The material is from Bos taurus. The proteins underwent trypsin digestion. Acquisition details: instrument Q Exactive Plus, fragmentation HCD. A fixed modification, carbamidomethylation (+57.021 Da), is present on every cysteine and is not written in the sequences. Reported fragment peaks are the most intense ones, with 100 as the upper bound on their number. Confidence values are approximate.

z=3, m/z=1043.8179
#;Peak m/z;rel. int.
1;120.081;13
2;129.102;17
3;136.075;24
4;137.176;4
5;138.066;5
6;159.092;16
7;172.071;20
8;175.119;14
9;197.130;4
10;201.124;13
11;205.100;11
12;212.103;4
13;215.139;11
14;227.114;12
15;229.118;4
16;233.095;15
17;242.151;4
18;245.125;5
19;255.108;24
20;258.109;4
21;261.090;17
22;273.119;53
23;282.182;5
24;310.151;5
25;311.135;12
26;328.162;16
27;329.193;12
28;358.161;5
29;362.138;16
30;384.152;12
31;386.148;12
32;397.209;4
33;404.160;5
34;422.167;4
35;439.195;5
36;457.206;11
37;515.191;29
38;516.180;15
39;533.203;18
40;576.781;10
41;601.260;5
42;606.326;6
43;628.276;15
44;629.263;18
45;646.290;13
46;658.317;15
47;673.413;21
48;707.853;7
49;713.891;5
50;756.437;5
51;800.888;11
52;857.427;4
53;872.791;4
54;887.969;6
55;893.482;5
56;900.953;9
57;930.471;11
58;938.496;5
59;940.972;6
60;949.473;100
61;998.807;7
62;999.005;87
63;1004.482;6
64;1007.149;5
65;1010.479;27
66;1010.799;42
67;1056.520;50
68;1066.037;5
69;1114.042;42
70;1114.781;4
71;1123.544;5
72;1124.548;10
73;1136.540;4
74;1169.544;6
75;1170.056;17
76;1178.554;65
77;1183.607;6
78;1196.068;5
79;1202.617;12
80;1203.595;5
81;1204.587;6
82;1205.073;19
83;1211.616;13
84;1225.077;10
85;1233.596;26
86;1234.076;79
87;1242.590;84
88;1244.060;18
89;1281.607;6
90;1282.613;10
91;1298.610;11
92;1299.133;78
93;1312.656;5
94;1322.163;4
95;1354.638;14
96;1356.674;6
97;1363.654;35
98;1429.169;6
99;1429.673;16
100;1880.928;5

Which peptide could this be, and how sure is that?
GNTMEIQEDDVPSLWVYGFCDRVGSVR (near certain, 99%)

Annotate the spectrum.
y1+ +R 175.119; y6+ 673.413; y10++ 576.781; y11++ +Y 658.317; y12++ +V 707.853; y13++ +W 800.888; y14++ +L 857.427; y15++ +S 900.953; y16++ +P 949.473; y17++ +V 999.005; y18++ +D 1056.520; y19++ +D 1114.042; y20++ +E 1178.554; y21++ +Q 1242.590; y22++ +I 1299.133; y23++ +E 1363.654; y24++ +M 1429.169; b2+ +GN 172.071; b3+ +T 273.119; b4+ +M 404.160; b5+ +E 533.203; b6+ +I 646.290; y8-H2O+ 930.471; y11-NH3+ 1298.610; y16-NH3+ 1880.928; y16-NH3++ 940.972; y20-H2O++ 1169.544; y20-NH3++ 1170.056; y21-H2O++ 1233.596; y21-NH3++ 1234.076; y23-H2O++ 1354.638; b3-H2O+ 255.108; b4-H2O+ 386.148; b5-H2O+ 515.191; b5-NH3+ 516.180; b6-H2O+ 628.276; b6-NH3+ 629.263; a3+ 245.125; internal-VP 197.130; internal-SL 201.124; internal-TM-CO 205.100; internal-TM 233.095; internal-IQ 242.151; internal-QE 258.109; internal-ME 261.090; internal-TME 362.138; immonium F 120.081; immonium Y 136.075; immonium W 159.092; y24++ isotope 1429.673

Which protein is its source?
Beta-crystallin B1 (CRYBB1, P07318), residues 162 to 188.

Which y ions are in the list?
y1, y6, y10, y11, y12, y13, y14, y15, y16, y17, y18, y19, y20, y21, y22, y23 and y24.

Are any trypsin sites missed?
Yes, 1; the enzyme did not cut after R22.